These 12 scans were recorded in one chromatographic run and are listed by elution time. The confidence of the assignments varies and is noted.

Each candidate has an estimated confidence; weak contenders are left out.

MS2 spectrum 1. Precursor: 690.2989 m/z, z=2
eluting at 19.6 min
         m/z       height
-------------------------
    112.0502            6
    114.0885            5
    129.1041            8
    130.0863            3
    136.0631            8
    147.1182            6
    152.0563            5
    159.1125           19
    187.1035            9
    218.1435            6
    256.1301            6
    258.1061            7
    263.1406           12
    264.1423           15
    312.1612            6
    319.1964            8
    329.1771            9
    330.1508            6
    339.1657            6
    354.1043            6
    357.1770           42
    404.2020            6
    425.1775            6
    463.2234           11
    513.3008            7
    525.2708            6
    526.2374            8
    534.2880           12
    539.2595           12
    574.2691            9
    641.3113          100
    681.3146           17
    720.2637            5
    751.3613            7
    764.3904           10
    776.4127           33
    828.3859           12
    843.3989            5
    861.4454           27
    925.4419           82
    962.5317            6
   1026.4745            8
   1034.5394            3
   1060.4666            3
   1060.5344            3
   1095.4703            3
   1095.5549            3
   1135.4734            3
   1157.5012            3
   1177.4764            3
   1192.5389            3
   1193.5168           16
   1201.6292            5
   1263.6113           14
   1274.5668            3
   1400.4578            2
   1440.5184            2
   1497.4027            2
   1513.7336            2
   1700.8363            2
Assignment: SVS(+79.97)TPFM(+15.99)NTTAK (moderate); S(+79.97)VSTPFM(+15.99)NTTAK (very low)
These differ only in where the modification sits.
Observed mass: 1378.583 Da
Peak annotations, taking the likeliest candidate:
130.0863,y1-NH3
159.1125,a2
187.1035,b2
256.1301,b3-H3PO4
319.1964,y3
354.1043,b3
357.1770,b4-H3PO4
463.2234,y8^2+
534.2880,y5
641.3113,precursor-H3PO4^2+
681.3146,y6
764.3904,y7-CH4SO
828.3859,y7
861.4454,y8-CH4SO
925.4419,y8
1026.4745,y9

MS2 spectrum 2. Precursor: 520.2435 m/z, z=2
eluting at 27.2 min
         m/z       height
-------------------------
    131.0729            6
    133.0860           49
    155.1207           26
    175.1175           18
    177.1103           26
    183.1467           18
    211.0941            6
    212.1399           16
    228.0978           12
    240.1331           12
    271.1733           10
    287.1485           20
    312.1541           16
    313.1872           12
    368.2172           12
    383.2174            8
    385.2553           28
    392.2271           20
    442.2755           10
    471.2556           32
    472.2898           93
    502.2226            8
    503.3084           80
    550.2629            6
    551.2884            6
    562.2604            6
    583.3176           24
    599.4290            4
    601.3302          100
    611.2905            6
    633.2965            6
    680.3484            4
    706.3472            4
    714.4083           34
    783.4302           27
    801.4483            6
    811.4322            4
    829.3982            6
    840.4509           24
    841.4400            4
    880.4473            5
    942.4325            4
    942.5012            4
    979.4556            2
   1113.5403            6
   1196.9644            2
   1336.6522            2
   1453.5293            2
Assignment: TGS(+79.97)LESPLR (moderate); T(+79.97)GSLESPLR (very low)
These differ only in where the modification sits.
Observed mass: 1038.472 Da
Peak annotations, taking the likeliest candidate:
175.1175,y1
228.0978,b3-H3PO4
271.1733,y2-NH3
385.2553,y3
392.2271,y7-H3PO4^2+
471.2556,precursor-H3PO4^2+
472.2898,y4
583.3176,y5-H2O
601.3302,y5
714.4083,y6
783.4302,y7-H3PO4
840.4509,y8-H3PO4

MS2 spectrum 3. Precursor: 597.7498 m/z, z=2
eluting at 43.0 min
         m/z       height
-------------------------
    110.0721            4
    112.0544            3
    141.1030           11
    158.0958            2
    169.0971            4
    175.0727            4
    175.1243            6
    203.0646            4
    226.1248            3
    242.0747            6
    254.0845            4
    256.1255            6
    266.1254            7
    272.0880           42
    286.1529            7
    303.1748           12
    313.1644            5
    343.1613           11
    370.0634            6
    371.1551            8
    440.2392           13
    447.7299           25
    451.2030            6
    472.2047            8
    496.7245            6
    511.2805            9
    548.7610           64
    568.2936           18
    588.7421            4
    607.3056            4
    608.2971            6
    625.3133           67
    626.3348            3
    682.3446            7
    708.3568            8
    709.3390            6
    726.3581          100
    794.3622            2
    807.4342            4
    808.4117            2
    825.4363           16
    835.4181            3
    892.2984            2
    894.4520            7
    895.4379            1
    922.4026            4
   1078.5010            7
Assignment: SDS(+79.97)VTGGAHQR (very high)
Modified residues: phosphorylation on S3
Molecular formula: C43H72N17O21P
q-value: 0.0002
Observed mass: 1193.485 Da
Peak annotations:
110.0721,imm H
175.0727,a2
203.0646,b2
266.1254,internal-HQ
272.0880,b3-H3PO4
286.1529,y2-NH3
303.1748,y2
313.1644,y6^2+
370.0634,b3
371.1551,b4-H3PO4
440.2392,y3
447.7299,y9-H3PO4^2+
472.2047,b5-H3PO4
496.7245,y9^2+
511.2805,y4
548.7610,precursor-H3PO4^2+
568.2936,y5
588.7421,precursor-H2O^2+
608.2971,y6-NH3
625.3133,y6
708.3568,y7-H2O
709.3390,y7-NH3
726.3581,y7
807.4342,y8-H2O
808.4117,y8-NH3
825.4363,y8
894.4520,y9-H3PO4
922.4026,b10-H3PO4

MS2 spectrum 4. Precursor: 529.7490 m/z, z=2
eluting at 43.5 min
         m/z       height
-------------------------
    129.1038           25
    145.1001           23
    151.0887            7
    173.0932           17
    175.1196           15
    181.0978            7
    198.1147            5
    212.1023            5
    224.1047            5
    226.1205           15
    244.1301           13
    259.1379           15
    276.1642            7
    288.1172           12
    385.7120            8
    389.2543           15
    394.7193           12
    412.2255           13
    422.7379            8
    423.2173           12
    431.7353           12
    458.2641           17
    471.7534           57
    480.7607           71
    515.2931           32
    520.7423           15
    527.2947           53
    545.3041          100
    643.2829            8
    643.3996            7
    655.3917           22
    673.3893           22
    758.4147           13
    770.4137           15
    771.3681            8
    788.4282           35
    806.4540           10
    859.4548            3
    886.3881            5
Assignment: TADKSS(+79.97)LTR (moderate); TADKS(+79.97)SLTR (very low)
These differ only in where the modification sits.
Observed mass: 1057.483 Da
Peak annotations, taking the likeliest candidate:
173.0932,b2
175.1196,y1
244.1301,internal-DK
259.1379,y2-NH3
276.1642,y2
288.1172,b3
389.2543,y3
394.7193,y7-H3PO4^2+
458.2641,y4-H3PO4
480.7607,precursor-H3PO4^2+
520.7423,precursor-H2O^2+
545.3041,y5-H3PO4
643.2829,y5
673.3893,y6-H3PO4
771.3681,y6
788.4282,y7-H3PO4
859.4548,y8-H3PO4
886.3881,y7

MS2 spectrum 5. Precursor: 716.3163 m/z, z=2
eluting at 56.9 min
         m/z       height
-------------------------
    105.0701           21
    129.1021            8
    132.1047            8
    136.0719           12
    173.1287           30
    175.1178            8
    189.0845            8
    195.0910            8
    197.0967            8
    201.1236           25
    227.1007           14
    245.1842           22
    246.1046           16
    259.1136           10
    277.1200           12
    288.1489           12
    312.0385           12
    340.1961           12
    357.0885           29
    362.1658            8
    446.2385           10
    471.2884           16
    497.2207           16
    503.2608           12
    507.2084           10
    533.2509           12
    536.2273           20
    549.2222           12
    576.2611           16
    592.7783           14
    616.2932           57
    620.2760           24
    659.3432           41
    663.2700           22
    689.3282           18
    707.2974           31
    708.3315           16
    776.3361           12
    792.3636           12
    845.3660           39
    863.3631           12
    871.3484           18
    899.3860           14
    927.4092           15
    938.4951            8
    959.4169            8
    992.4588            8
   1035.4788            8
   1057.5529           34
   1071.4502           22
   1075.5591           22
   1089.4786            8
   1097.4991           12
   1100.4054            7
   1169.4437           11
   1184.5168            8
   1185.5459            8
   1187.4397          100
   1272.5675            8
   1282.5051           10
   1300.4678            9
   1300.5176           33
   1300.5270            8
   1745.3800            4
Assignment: TVSGTSSSSS(+79.97)PELI (low); TVSGTSSSS(+79.97)SPELI (very low); TVSGTSSS(+79.97)SSPELI (very low)
These differ only in where the modification sits.
Observed mass: 1430.618 Da
Peak annotations, taking the likeliest candidate:
173.1287,a2
201.1236,b2
245.1842,y2
471.2884,y4
533.2509,b6
620.2760,y5-H2O
707.2974,precursor-H2O^2+
776.3361,b9-H2O
863.3631,b10-H3PO4
899.3860,y8
1089.4786,b12-H3PO4
1169.4437,b12-H2O
1187.4397,b12
1282.5051,b13-H2O
1300.5270,b13

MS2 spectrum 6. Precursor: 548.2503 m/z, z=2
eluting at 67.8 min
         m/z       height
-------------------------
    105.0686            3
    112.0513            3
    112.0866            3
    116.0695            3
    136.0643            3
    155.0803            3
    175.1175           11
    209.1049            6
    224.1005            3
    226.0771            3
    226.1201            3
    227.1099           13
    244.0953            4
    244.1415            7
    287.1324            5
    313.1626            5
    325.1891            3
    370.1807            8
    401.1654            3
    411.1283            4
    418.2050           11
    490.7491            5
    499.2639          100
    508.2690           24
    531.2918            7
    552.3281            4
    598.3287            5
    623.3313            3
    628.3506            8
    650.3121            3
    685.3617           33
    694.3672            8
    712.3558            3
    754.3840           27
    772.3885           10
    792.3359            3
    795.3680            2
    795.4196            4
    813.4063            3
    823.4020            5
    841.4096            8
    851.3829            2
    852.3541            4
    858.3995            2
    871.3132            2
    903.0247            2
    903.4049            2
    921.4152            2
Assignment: SRS(+79.97)GPLNER (very high)
Modified residues: phosphorylation on S3
Molecular formula: C40H71N16O18P
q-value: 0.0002
Observed mass: 1094.486 Da
Peak annotations:
112.0866,imm R-NH3
155.0803,internal-GP
175.1175,y1
227.1099,b2-NH3
244.1415,b2
287.1324,y2-NH3
313.1626,b3-H3PO4
325.1891,internal-PLN
370.1807,b4-H3PO4
418.2050,y3
499.2639,precursor-H3PO4^2+
531.2918,y4
628.3506,y5
685.3617,y6
694.3672,b7-H3PO4
754.3840,y7-H3PO4
792.3359,b7
823.4020,b8-H3PO4
852.3541,y7

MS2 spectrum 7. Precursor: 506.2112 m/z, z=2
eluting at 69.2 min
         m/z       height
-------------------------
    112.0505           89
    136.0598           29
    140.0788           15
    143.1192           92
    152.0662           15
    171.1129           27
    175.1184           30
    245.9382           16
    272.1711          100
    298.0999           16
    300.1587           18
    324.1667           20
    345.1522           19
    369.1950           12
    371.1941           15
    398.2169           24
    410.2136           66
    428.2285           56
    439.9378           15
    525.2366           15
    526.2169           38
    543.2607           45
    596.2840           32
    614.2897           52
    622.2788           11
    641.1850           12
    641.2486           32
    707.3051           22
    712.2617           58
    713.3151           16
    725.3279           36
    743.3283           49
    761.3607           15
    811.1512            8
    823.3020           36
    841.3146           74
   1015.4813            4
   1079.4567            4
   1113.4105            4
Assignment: GIEADSS(+79.97)PR (moderate); GIEADS(+79.97)SPR (very low)
These differ only in where the modification sits.
Observed mass: 1010.408 Da
Peak annotations, taking the likeliest candidate:
143.1192,a2
171.1129,b2
175.1184,y1
272.1711,y2
300.1587,b3
371.1941,b4
428.2285,y4-H3PO4
543.2607,y5-H3PO4
614.2897,y6-H3PO4
712.2617,y6
743.3283,y7-H3PO4
823.3020,y7-H2O
841.3146,y7

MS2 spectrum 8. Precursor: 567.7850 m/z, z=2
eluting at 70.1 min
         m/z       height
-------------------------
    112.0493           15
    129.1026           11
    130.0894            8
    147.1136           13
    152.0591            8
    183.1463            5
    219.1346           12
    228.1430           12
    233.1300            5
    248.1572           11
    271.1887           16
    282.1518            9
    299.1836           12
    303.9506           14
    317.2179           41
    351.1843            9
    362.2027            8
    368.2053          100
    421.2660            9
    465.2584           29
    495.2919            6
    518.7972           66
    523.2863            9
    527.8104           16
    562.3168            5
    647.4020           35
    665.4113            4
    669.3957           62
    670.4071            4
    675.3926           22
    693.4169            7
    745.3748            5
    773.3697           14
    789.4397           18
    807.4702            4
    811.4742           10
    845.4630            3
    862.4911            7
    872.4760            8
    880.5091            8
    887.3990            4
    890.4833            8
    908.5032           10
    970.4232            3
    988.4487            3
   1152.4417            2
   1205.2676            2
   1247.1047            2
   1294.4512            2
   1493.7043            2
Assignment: RAAS(+79.97)PPINTK (very high)
Modified residues: phosphorylation on S4
Molecular formula: C45H80N15O17P
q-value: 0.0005
Source protein: Katanin p60 ATPase-containing subunit A1 (AAA1, Q9SEX2)
Taxon: Arabidopsis thaliana
Observed mass: 1133.555 Da
Peak annotations:
129.1026,y1-H2O
147.1136,y1
228.1430,b2
233.1300,b5-H3PO4^2+
248.1572,y2
271.1887,a3
282.1518,b3-NH3
299.1836,b3
362.2027,y3
368.2053,b4-H3PO4
465.2584,b5-H3PO4
518.7972,precursor-H3PO4^2+
523.2863,internal-PPINT
562.3168,b6-H3PO4
669.3957,y6
675.3926,b7-H3PO4
745.3748,a7
773.3697,b7
789.4397,b8-H3PO4
887.3990,b8
890.4833,b9-H3PO4
988.4487,b9

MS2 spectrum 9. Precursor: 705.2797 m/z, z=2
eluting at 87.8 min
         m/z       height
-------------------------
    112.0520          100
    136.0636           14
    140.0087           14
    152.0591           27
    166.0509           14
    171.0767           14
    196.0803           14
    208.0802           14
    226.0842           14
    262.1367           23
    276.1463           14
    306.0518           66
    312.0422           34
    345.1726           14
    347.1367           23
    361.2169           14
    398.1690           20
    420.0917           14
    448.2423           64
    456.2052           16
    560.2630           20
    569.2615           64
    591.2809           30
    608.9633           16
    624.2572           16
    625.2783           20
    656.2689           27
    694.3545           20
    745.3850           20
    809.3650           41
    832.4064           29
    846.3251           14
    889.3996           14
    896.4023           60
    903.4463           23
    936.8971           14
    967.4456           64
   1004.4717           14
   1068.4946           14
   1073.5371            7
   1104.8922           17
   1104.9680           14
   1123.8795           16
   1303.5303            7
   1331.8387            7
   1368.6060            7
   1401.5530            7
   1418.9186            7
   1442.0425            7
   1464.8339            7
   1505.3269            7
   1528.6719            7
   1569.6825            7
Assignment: SSS(+79.97)TASDM(+15.99)VSVDK (low); S(+79.97)SSTASDM(+15.99)VSVDK (very low); SS(+79.97)STASDM(+15.99)VSVDK (very low)
These differ only in where the modification sits.
Observed mass: 1408.545 Da
Peak annotations, taking the likeliest candidate:
262.1367,y2
448.2423,y4
569.2615,y11-H3PO4^2+
694.3545,y6
809.3650,y7
832.4064,y8-CH4SO
896.4023,y8
903.4463,y9-CH4SO
967.4456,y9
1068.4946,y10

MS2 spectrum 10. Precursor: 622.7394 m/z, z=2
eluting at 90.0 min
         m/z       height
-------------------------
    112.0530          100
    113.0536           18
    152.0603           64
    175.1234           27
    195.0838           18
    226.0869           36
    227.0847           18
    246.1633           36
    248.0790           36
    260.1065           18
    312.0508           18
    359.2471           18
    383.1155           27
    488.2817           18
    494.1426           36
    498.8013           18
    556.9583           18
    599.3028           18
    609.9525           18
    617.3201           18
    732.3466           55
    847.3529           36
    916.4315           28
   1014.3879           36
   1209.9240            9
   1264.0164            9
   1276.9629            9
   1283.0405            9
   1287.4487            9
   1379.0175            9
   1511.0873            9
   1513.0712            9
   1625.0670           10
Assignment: ETS(+79.97)DDEELAR (moderate); ET(+79.97)SDDEELAR (very low)
These differ only in where the modification sits.
Observed mass: 1243.464 Da
Peak annotations, taking the likeliest candidate:
359.2471,y3
488.2817,y4
599.3028,y5-H2O
617.3201,y5
732.3466,y6
1014.3879,y8

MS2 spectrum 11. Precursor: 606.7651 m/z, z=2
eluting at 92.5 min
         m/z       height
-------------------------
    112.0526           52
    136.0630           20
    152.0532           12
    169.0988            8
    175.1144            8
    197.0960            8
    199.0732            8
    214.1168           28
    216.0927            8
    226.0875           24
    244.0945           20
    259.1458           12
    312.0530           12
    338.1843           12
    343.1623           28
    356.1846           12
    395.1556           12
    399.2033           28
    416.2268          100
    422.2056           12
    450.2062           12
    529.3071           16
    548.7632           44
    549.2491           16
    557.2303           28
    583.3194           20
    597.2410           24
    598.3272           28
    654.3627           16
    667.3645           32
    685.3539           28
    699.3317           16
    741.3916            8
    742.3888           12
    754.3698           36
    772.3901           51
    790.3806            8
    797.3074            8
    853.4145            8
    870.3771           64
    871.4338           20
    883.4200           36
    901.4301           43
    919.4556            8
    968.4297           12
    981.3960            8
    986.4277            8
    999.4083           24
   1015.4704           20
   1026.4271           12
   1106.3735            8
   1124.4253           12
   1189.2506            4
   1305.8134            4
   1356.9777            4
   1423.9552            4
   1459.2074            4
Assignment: VNESSS(+79.97)LPGSR (high); VNESS(+79.97)SLPGSR (very low)
These differ only in where the modification sits.
Modified residues: phosphorylation on S6
Molecular formula: C45H78N15O22P
Observed mass: 1211.516 Da
Peak annotations, taking the likeliest candidate:
197.0960,b2-NH3
214.1168,b2
244.0945,internal-NE
343.1623,b3
399.2033,y4-NH3
416.2268,y4
529.3071,y5
557.2303,y10^2+
598.3272,y6-H3PO4
685.3539,y7-H3PO4
699.3317,b7-H3PO4
772.3901,y8-H3PO4
797.3074,b7
853.4145,b9-H3PO4
870.3771,y8
901.4301,y9-H3PO4
981.3960,y9-H2O
999.4083,y9
1015.4704,y10-H3PO4

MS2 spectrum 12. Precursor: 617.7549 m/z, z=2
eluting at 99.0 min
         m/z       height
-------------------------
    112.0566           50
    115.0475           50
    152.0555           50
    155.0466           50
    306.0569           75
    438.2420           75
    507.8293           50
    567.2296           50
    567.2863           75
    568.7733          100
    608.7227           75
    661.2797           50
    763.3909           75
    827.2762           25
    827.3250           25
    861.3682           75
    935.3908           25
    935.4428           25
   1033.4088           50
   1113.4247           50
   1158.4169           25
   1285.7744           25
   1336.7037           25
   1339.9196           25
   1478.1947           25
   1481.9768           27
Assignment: SNGDT(+79.97)LEYQK (high)
Modified residues: phosphorylation on T5
Molecular formula: C48H76N13O23P
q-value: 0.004
Observed mass: 1233.495 Da
Peak annotations:
438.2420,y3
567.2863,y4
568.7733,precursor-H3PO4^2+
763.3909,y6-H3PO4
861.3682,y6
935.4428,y8-H3PO4
1033.4088,y8

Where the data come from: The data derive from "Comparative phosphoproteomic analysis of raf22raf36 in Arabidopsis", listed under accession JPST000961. The sample analysed here came from Arabidopsis thaliana. Protease used: trypsin. The measurements were made on TripleTOF 5600.